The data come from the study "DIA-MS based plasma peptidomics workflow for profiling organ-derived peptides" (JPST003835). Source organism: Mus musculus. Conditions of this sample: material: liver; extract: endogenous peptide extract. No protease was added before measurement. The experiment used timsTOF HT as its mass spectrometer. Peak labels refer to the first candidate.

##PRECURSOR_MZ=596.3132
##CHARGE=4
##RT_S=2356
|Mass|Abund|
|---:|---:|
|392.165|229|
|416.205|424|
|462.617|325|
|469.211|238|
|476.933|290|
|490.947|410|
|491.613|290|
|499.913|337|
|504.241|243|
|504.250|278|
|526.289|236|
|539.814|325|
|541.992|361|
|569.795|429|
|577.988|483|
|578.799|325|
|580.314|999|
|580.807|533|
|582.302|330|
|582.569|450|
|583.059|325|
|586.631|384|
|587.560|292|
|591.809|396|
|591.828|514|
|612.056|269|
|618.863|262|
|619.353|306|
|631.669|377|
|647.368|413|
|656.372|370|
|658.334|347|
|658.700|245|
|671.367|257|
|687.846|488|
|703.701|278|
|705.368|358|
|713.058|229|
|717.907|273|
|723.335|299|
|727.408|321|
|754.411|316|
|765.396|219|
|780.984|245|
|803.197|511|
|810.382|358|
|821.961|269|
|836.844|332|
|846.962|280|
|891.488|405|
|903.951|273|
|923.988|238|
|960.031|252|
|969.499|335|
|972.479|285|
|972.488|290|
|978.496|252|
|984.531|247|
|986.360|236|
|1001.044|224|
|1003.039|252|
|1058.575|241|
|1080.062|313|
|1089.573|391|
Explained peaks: 580.31 -> precursor-CH4SO++++; 490.95 -> y14+++; 591.81 -> precursor-H2O++++; 705.37 -> b20+++; 727.41 -> y14-NH3++; 723.34 -> b13++; 972.49 -> b18++; 618.86 -> y12++; 658.70 -> y18+++; 526.29 -> y5; 713.06 -> y19+++; 765.40 -> b7
Call: GTSYKDLM(+15.99)PHDLARAALSGLLH
How sure: strong, 90%
Modified residues: oxidation on M8
Chemical formula: C104H168N30O32S
Cleavages seen: 9 of 21
Organism: Mus musculus
Measured neutral mass: 2381.224 Da
Residues whose order the peaks leave open: G1-S3, K5-L7, P9-H10, D11-A13, R14-L17, G19-L20, L21-H22